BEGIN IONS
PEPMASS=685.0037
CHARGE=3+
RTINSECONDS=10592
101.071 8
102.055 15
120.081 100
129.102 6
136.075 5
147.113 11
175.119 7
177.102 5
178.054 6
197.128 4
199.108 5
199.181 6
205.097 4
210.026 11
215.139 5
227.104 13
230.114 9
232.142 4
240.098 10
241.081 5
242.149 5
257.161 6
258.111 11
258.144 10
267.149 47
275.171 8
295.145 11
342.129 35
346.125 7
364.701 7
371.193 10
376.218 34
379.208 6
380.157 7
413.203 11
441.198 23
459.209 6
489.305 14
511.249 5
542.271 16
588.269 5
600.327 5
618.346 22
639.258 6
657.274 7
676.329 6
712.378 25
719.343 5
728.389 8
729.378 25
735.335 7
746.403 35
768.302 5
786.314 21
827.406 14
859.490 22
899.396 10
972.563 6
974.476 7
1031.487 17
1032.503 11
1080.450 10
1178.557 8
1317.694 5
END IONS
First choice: EQASLFAQFGFDGLYFGR (prob. 90%)
Monoisotopic mass: 2051.9741 Da
Precursor error: +7.4 ppm
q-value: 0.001
From protein: alpha-mannosidase (DPMN_035724, A0A9D4M9P2)
Residues whose order the peaks leave open: E1-Q2, A3-F6, A7-Q8, G13-L14
Fragment ions: 120.081: immonium F; 712.378: y6; 1031.487: y9; 542.271: y4; 102.055: a1; 827.406: y7; 258.111: b2; 240.098: b2-H2O; 230.114: a2; 101.071: immonium Q; 1178.557: y10; 974.476: y8; 175.119: y1; 676.329: b6; 379.208: y3; 136.075: immonium Y; 511.249: b5-H2O; 241.081: b2-NH3; 232.142: y2
Looks chimeric with: FFPEDVSEELIQEITQK, charge 3, m/z 684.68; its peaks: 147.113: y1; 275.171: y2; 295.145: b2; 376.218: y3; 489.305: y4; 618.346: y5; 735.335: b6; 746.403: y6; 859.490: y7; 1080.450: b9; 1317.694: y11

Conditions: The analysed material came from Dreissena rostriformis bugensis. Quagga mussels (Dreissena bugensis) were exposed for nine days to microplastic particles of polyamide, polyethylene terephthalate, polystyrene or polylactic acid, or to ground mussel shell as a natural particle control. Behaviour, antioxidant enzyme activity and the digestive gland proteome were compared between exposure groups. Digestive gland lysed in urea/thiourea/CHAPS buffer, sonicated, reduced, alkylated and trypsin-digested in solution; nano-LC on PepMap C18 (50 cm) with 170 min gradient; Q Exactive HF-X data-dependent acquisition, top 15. Sample conditions: material: digestive gland. Proteolysis was carried out with trypsin. Spectrometer: Q Exactive HF-X.